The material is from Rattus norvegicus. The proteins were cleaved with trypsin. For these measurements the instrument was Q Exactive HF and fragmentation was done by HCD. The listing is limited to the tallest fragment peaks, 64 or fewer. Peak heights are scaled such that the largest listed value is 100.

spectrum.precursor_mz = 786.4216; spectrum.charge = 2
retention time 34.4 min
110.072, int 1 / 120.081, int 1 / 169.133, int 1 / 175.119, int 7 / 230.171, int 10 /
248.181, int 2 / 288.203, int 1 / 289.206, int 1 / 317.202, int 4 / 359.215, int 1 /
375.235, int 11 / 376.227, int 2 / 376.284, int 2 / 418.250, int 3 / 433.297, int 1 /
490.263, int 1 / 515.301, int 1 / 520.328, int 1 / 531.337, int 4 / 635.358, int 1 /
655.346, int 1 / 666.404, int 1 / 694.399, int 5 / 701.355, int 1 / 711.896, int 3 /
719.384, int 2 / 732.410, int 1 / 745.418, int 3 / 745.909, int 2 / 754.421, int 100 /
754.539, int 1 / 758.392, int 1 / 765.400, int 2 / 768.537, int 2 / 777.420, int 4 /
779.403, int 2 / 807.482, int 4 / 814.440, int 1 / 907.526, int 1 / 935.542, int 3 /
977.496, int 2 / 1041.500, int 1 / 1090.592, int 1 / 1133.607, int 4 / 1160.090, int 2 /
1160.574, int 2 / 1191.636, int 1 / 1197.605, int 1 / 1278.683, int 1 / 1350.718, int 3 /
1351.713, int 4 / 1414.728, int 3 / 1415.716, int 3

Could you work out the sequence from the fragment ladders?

The uncharged mass of the precursor at m/z 786.4216 (2+) is 1570.829 Da.

y series | from C-terminus | start H2O + H+ (19.018):
y1 175.119: +156.101 = R
y2 288.203: +113.084 = L/I
y3 375.235: +87.032 = S
y4 490.263: +115.028 = D
y? 1041.500: +551.237 = an unresolved gap
Gap between the last y ion and the whole peptide (MH+): 530.34 = an unresolved gap

From a start of one proton (1.007), the b ions read from the N-terminal end:
b1 317.202: +316.195 = S with the terminal +229.16
b2 418.250: +101.048 = T
b3 531.337: +113.087 = L/I
b4 694.399: +163.062 = Y
b5 807.482: +113.083 = L/I
b6 935.542: +128.060 = Q
b8 1197.605: +262.063 = maybe D + M(+15.99), or M + M; order not shown
From the last b ion to the whole peptide (MH+, less water): 356.22 = an unresolved gap

Joining the ladders at b 935.542 and y 490.263: 147.04 = M(+15.99)

Peptide match [TMT6plex]-STLYLQM[Oxidation]DSLR; calc. mass 1570.823 Da. Caveat: nothing in these steps tells L from I.

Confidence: 99%
Fragment matches: p-CH4SO++ 754.42 | y3 375.24 | intact tag 230.17 | y1 175.12 | b4 694.40 | b3 531.34 | p-H2O++ 777.42 | b5 807.48 | b8-CH4SO 1133.61 | b1 317.20 | b2 418.25 | b6 935.54 | y10-CH4SO 1191.64 | a4 666.40 | a1 289.21 | y7-CH4SO 814.44 | b8 1197.61 | y8 1041.50 | y6-CH4SO 701.36 | y9-CH4SO 1090.59 | y2 288.20 | y4 490.26